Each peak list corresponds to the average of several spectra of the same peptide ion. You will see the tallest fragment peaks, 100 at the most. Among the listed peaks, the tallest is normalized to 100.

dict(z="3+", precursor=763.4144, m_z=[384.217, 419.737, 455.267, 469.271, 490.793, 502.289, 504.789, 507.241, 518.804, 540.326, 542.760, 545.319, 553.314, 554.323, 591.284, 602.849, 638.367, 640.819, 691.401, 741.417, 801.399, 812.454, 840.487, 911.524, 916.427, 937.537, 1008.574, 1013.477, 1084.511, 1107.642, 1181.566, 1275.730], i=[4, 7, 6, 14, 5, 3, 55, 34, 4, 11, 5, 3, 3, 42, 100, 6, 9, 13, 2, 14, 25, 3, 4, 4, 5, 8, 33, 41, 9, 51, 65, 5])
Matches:
1. APSKPLFPVAVPAPDPSDEVVR | 99%
Chemical formula: C105H166N26O31; Monoisotopic mass: 2287.2212 Da; Bonds covered: 11 of 21
Annotation: b4 384.217 | b8 2+ 419.737 | b9 2+ 469.271 | y4 502.289 | b10 2+ 504.789 | y9 2+ 507.241 | y10 2+ 542.760 | b11-H2O 2+ 545.319 | b11 2+ 554.323 | y11 2+ 591.284 | b12 2+ 602.849 | b13 2+ 638.367 | y12 2+ 640.819 | b7 741.417 | y7 801.399 | y8 916.427 | b9 937.537 | b10 1008.574 | y9 1013.477 | y10 1084.511 | b11 1107.642 | y11 1181.566 | b13 1275.730

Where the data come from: The biological source of the sample is Zea mays. Spectra were acquired by CID fragmentation.